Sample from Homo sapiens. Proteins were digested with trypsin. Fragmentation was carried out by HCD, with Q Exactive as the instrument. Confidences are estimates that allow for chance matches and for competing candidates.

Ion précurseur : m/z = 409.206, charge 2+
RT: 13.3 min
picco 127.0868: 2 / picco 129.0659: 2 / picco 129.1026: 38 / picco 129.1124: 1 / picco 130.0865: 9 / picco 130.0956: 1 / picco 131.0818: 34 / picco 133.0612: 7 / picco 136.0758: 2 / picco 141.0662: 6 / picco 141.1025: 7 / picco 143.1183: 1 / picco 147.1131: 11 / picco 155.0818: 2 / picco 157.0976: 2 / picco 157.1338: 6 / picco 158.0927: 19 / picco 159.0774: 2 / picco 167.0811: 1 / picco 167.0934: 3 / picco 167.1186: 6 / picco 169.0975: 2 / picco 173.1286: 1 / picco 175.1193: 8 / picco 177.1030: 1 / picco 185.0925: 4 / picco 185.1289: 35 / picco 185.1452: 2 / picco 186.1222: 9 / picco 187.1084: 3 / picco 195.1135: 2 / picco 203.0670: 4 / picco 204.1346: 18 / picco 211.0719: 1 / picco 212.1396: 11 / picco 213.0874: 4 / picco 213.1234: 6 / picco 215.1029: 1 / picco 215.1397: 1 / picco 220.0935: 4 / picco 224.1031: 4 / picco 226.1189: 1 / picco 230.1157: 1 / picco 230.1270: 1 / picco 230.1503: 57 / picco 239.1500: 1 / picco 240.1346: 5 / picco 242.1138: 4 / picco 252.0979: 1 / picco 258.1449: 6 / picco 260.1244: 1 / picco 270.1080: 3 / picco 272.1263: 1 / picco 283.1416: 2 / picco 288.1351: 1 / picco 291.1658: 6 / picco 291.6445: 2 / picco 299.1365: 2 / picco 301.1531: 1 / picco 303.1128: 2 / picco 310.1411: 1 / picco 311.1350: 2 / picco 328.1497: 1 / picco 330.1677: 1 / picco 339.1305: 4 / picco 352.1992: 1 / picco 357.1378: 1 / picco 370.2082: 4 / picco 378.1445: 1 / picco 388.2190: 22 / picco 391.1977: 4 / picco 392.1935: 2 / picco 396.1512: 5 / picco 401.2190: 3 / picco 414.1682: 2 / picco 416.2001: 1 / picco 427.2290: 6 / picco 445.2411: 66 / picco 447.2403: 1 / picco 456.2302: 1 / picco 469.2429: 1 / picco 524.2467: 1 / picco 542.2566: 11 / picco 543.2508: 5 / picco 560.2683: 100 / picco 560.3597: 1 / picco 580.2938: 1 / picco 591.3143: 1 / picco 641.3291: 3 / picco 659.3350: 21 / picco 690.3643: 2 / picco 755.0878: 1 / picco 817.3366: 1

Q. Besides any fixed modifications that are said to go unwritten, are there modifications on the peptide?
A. Yes: carbamidomethylation on the N-terminus.

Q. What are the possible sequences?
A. [+57.0215]-TVDGPSGK 0.90

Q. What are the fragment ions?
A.
y(6) 560.2683
y(5) 445.2411
a(2) 230.1503
y(1)-H2O 129.1026
a(1) 131.0818
y(4) 388.2190
y(7) 659.3350
y(2) 204.1346
y(6)-H2O 542.2566
y(1) 147.1131
y(1)-NH3 130.0865
y(2)-H2O 186.1222
y(5)-H2O 427.2290
b(2) 258.1449
y(3) 291.1658
b(2)-H2O 240.1346
int GPS 242.1138
int GPS-H2O 224.1031
int PS 185.0925
y(4)-H2O 370.2082
y(7)-H2O 641.3291
int DGP 270.1080
y(2)-NH3 187.1084
int GP 155.0818
b(1) 159.0774
int GP-CO 127.0868
int GPSG 299.1365
int PS-CO 157.0976
int DGPS 357.1378
int VD 215.1029
int PS-H2O 167.0811
y(6)-NH3++ 272.1263

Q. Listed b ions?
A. b1 and b2.

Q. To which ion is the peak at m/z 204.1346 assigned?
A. m/z 204.1346 = y(2); the last 2 residues (GK), charge 1+.

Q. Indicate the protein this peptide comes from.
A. Glyceraldehyde-3-phosphate dehydrogenase (GAPDH, P04406), residues 187 to 194.